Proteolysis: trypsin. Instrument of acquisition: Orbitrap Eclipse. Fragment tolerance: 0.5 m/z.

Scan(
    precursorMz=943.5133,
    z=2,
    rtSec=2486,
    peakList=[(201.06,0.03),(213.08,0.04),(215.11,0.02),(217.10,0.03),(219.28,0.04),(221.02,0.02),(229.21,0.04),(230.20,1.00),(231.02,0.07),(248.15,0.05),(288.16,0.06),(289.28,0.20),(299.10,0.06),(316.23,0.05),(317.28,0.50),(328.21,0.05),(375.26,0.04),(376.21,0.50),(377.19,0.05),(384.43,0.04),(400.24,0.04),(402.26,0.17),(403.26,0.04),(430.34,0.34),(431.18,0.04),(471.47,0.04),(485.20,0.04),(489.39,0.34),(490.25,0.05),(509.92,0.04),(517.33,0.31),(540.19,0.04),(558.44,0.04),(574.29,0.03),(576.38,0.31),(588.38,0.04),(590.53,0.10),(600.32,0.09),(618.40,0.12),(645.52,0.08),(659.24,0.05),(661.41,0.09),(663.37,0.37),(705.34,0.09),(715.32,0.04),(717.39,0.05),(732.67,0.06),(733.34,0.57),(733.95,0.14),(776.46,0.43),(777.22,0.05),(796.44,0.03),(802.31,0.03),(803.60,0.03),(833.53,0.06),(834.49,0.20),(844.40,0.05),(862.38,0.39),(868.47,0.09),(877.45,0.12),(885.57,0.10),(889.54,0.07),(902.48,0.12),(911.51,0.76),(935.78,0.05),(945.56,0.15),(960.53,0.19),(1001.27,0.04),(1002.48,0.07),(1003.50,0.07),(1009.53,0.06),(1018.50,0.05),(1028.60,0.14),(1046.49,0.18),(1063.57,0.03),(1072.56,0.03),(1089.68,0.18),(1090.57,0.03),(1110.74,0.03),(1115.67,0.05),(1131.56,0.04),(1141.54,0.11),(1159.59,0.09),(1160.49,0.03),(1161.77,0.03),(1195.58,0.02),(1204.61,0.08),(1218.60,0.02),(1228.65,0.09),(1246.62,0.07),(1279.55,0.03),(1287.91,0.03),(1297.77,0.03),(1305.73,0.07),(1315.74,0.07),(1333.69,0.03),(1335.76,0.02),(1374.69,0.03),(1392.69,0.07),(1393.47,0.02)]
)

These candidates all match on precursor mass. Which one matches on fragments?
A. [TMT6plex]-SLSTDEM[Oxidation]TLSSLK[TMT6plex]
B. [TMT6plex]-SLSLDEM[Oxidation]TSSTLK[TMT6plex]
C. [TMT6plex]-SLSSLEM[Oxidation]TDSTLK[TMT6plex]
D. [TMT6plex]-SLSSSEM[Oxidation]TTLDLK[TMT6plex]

A = [TMT6plex]-SLSTDEM[Oxidation]TLSSLK[TMT6plex]. Per candidate, the matched b and y ions number 14 for A, 7 for B, 7 for C and 7 for D.

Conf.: confident, 99%
Peaks accounted for: 733.34 b5, 376.21 y1, 317.28 b1, 776.46 y5, 862.38 b6, 663.37 y4, 430.34 b2, 489.39 y2 or a3, 517.33 b3, 576.38 y3, 834.49 a6, 289.28 a1, 402.26 a2, 618.40 b4, 877.45 y6, 600.32 b4-H2O, 705.34 a5, 1009.53 b7, 377.19 y1 M+1, 844.40 b6-H2O, 558.44 y3-H2O, 715.32 b5-H2O, 431.18 b2 M+1, 1195.58 a9